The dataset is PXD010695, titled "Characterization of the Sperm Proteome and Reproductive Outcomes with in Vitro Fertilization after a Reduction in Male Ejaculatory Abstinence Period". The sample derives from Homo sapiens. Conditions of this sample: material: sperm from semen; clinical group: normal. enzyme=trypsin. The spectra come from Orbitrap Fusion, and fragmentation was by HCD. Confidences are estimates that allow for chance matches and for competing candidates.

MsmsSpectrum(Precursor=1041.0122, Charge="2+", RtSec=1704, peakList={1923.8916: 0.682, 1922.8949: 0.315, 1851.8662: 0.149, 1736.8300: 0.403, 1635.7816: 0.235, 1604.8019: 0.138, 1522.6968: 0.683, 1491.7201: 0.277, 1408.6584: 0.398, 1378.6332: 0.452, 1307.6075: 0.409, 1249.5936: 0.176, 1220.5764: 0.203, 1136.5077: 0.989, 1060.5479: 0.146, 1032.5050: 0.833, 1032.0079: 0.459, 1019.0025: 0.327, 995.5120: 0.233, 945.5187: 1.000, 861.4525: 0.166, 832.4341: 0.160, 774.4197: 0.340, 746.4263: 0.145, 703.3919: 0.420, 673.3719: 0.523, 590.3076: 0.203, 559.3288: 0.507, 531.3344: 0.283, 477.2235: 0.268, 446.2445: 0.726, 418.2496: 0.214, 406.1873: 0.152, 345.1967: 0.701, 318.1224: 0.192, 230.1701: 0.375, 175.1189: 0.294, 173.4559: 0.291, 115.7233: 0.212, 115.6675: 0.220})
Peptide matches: {"[TMT6plex]-DTINTSC[Carbamidomethyl]DIELLAAC[Carbamidomethyl]R": "very high"}
Modifications: a TMT 6/10/11-plex tag on the N-terminus, carbamidomethylation on C7 and carbamidomethylation on C15; Chemical formula: C82[13C]4H146N23[15N]O31S2; Theoretical neutral mass: 2080.0132 Da; Precursor error: -1.6 ppm; Bonds covered: 14 of 15; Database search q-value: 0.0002; Protein: Unconventional myosin-VI (MYO6, Q9UM54); Residues: 1096-1111; Protein's organism: Homo sapiens; Neutral mass: 2080.010 Da; Order not fixed by the main ion series: A14-C15
Fragment ions: 175.1189 -> y1+, 230.1701 -> whole tag, 318.1224 -> y2-NH3+, 345.1967 -> b1+, 406.1873 -> y3+, 418.2496 -> a2+, 446.2445 -> b2+, 477.2235 -> y4+, 531.3344 -> a3+, 559.3288 -> b3+, 590.3076 -> y5+, 673.3719 -> b4+, 703.3919 -> y6+, 746.4263 -> a5+, 774.4197 -> b5+, 832.4341 -> y7+, 861.4525 -> b6+, 945.5187 -> y8+, 1032.0079 -> parent-H2O++, 1032.5050 -> parent-NH3++, 1060.5479 -> y9+, 1136.5077 -> b8+, 1220.5764 -> y10+, 1249.5936 -> b9+, 1307.6075 -> y11+, 1378.6332 -> b10+, 1408.6584 -> y12+, 1491.7201 -> b11+, 1522.6968 -> y13+, 1604.8019 -> b12+, 1635.7816 -> y14+, 1736.8300 -> y15+